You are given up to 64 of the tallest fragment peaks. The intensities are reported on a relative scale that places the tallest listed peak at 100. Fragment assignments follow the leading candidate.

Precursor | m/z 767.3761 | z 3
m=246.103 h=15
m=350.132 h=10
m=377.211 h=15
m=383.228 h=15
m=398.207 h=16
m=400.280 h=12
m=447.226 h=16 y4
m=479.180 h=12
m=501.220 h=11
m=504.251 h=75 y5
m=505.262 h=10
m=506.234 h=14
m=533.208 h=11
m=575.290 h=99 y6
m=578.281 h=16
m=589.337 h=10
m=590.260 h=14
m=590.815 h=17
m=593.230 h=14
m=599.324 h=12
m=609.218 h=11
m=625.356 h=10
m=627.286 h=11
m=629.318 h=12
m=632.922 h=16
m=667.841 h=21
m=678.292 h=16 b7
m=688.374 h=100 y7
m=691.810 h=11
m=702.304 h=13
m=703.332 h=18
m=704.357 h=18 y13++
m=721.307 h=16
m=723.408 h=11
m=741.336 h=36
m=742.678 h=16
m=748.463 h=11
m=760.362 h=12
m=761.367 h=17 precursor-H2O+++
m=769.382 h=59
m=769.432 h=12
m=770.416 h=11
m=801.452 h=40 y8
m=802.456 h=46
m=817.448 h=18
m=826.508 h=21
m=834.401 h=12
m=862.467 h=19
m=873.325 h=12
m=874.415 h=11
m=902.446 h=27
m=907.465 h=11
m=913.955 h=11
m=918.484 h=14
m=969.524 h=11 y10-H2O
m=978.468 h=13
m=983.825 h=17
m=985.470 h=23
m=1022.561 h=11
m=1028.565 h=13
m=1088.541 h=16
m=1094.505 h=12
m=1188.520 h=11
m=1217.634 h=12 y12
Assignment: IGYASADQSW[+3.9949]TESVLLAGQSGR
Estimated probability: 35%
Next best: something else [65%]
Measured neutral mass: 2299.106 Da

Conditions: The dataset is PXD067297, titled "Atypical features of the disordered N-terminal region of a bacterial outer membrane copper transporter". The sample under study is from Caulobacter vibrioides NA1000. Sample details: strain: NA1000; medium: PYE. The protein sample was treated with trypsin for digestion. The data come from timsTOF Pro.